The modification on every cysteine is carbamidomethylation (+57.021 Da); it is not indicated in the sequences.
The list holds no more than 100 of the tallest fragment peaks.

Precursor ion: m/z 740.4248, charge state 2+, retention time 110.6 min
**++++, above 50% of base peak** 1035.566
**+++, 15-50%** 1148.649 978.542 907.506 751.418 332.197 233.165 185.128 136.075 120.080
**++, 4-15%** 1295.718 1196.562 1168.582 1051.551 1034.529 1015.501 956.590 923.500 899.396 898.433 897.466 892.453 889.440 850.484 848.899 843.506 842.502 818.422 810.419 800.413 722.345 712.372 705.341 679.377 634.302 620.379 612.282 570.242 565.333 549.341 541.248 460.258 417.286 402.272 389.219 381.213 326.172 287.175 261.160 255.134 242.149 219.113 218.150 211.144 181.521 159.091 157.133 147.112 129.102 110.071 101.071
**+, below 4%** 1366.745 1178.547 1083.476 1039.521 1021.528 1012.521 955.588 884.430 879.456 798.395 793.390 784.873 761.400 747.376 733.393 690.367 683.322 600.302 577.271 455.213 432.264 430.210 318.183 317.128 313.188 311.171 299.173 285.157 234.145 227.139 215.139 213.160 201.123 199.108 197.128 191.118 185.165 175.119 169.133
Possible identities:
1. IAFIGAGVMAFALAK	99%
Modifications: none
Molecular formula: C71H114N16O16S
Bonds covered: 13 of 14
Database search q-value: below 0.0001
From protein: Pyrroline-5-carboxylate reductase (TGME49_236070, S8ETF2)
Protein positions: 70-84
Order not shown by the fragments: A12-L13
Peak annotations:
imm F	120.080
y1-H2O	129.102
y1	147.112
a2	157.133
b2	185.128
int(AF-CO)	191.118
y2-NH3	201.123
y2	218.150
int(AF)	219.113
int(FI-CO)	233.165
int(IGA)	242.149
int(FI)	261.160
int(GAGV)	285.157
int(IGAG)	299.173
int(FIG)	318.183
b3	332.197
int(AFIG)	389.219
y4	402.272
y5	549.341
y6	620.379
y7	751.418
y8	850.484
y9	907.506
y10	978.542
y11	1035.566
y12	1148.649
y13	1295.718
y14	1366.745

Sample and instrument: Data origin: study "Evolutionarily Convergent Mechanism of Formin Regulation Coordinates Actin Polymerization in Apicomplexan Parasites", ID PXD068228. The sample was sourced from Toxoplasma gondii ME49. Proteins were subjected to digestion with trypsin. Note that the instrument was Orbitrap Eclipse.